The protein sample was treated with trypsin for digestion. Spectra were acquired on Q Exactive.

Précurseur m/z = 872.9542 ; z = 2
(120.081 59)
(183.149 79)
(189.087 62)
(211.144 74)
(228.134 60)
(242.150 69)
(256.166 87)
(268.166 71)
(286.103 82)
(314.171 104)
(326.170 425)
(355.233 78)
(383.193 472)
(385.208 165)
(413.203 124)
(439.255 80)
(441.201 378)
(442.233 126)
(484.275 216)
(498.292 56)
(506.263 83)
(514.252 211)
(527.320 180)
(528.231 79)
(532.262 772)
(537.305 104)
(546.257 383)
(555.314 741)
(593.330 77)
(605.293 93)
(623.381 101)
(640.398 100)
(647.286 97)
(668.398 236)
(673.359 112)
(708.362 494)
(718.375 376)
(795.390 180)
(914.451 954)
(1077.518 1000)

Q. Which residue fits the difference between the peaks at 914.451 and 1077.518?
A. Delta = 163.067; match: tyrosine (Y) (residue mass 163.063).

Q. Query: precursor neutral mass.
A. (m/z − 1.00728) × 2 = 1743.894 Da.

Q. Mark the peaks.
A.
183.149 → internal PL-CO
189.087 → y2-H2O
211.144 → internal PL
256.166 → b3
268.166 → internal PAV
314.171 → internal IAE
326.170 → internal DPL
383.193 → internal PAVD
385.208 → b4
413.203 → internal PLDS
441.201 → internal DPLD
498.292 → b5
514.252 → y5-H2O
527.320 → a6
532.262 → y5
537.305 → b6-H2O
555.314 → b6
593.330 → internal PAVDPL
640.398 → a7
647.286 → y6
668.398 → b7
914.451 → y9
1077.518 → y10

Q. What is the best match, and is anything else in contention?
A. AIAELGIYPAVDPLDST (confidence 0.99)

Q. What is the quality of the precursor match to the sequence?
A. Expected m/z 872.9538; deviation +0.4 ppm.

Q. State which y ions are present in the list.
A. y5, y6, y9 and y10.

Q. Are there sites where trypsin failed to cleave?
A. Zero.